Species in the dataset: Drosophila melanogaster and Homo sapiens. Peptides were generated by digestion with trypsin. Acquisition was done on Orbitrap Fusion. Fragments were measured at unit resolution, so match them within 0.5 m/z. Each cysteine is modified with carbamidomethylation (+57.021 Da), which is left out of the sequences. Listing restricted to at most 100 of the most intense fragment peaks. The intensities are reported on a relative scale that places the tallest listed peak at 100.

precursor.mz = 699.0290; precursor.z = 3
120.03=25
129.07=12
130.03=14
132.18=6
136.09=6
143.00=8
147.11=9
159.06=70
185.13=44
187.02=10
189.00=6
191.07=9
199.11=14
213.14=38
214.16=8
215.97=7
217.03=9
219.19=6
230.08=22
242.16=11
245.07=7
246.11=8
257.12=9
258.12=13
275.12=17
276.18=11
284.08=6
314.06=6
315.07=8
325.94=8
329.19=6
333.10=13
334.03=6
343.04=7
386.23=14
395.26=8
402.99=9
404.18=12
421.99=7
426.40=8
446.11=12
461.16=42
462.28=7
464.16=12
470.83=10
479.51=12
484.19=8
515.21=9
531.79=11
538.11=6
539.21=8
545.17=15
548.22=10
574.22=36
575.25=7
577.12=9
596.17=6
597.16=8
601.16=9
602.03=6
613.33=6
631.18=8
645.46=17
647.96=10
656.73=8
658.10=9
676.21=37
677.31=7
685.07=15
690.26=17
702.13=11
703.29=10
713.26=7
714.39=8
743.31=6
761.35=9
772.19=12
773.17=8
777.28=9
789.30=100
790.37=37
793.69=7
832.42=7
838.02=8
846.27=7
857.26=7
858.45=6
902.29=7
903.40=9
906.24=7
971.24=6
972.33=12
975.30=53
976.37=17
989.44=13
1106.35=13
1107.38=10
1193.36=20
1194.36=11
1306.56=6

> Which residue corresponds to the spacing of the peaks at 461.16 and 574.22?
The spacing comes out at 113.06. That corresponds to leucine or isoleucine (L/I), residue mass 113.08.

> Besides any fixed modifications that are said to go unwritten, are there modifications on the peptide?
Negative.

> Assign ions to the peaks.
120.03 imm(F), 130.03 y1-NH3, 147.11 y1, 159.06 imm(W), 185.13 a2, 213.14 b2, 257.12 y2-H2O, 275.12 y2, 404.18 y3, 461.16 y4, 462.28 y4 13C, 548.22 b5, 574.22 y5, 575.25 y5 13C, 597.16 y10 2+, 676.21 b6, 677.31 b6 13C, 761.35 b13 2+ or a7, 789.30 y7 or b7, 846.27 b15 2+, 975.30 y8, 976.37 y8 13C, 989.44 b9, 1106.35 y9, 1107.38 y9 13C, 1193.36 y10, 1194.36 y10 13C

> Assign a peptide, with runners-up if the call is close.
VLMGFQILSMWSQLGEQK, very strong, 99%

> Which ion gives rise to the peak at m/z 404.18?
For m/z 404.18, the assignment is y3: the last 3 residues (EQK), charge 1+.

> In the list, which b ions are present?
b2, b5, b6, b9 and b15.

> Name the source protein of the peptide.
Sponge, isoform E (spg, Q9VAS8, Drosophila melanogaster), residues 1058 to 1075.